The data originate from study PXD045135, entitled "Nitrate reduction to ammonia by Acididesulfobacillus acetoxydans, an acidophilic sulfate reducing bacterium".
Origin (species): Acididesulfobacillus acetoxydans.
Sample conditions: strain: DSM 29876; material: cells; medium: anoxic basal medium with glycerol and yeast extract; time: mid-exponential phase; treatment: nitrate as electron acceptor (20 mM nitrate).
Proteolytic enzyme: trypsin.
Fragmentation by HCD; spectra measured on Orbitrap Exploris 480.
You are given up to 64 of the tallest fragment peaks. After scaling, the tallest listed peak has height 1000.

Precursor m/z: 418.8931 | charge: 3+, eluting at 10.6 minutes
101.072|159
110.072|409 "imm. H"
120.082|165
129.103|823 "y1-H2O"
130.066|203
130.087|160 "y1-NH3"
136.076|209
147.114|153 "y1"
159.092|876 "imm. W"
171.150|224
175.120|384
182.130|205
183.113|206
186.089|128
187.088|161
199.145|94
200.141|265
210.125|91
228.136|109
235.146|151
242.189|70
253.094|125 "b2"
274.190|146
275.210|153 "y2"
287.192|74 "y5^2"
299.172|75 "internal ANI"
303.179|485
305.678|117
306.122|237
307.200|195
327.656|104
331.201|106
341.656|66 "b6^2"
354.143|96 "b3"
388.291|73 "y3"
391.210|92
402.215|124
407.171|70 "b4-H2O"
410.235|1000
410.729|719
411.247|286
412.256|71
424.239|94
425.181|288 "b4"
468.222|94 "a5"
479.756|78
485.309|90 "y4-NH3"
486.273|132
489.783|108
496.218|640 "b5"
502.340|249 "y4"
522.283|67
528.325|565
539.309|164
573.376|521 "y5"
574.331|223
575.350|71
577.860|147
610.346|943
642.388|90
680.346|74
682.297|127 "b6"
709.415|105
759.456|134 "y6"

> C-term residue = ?
Lysine, written K.

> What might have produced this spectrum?
* HDTAAWANIKK (confidence 99%)

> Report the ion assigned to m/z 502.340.
m/z 502.340 represents y4, namely the last 4 residues (NIKK), charge 1+.

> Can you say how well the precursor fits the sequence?
The theoretical m/z is 418.8912, which gives an error of +4.6 ppm.